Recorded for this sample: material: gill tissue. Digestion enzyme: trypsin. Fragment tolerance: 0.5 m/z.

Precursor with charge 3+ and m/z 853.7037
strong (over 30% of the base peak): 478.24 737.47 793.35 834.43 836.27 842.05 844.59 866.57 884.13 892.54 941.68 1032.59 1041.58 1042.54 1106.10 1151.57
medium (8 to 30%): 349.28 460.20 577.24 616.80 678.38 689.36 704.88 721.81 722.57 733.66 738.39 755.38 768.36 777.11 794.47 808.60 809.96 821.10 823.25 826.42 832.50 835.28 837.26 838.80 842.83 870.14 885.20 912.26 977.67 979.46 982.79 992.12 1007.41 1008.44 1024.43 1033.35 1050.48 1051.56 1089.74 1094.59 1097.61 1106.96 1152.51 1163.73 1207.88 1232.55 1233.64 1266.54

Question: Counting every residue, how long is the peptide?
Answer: The peptide has 24 residues.

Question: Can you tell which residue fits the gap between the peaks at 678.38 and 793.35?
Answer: Observed 114.97, residue mass 115.03, matched to aspartate (D).

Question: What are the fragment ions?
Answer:
y3 +DSK: 349.28
y4 +E: 478.24
y5 +V: 577.24
y6 +T: 678.38
y7 +D: 793.35
y8 +V: 892.54
y9 +D: 1007.41
y10 +S: 1094.59
y11 +G: 1151.57
y12 +D: 1266.54
y14++ +DQ: 755.38
y17++ +ELA: 912.26
b7: 737.47
b8 +E: 866.57
b9 +L: 979.46
b10 +A: 1050.48
b13++ +DQD: 704.88
b14++ +G: 733.66
b15++ +S: 777.11
b16++ +D: 834.43
b17++ +V: 884.13
b18++ +D: 941.68
b19++ +T: 992.12
b20++ +V: 1041.58
b21++ +E: 1106.10
b22++ +D: 1163.73
y4-H2O: 460.20
b20-H2O++ or b10-H2O: 1032.59
b7 13C: 738.39
y7 13C: 794.47
y9 13C: 1008.44
b10 13C: 1051.56
y11 13C: 1152.51

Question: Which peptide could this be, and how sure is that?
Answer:
#1 DAHDQAVELADQDGSDVDTVEDSK - confident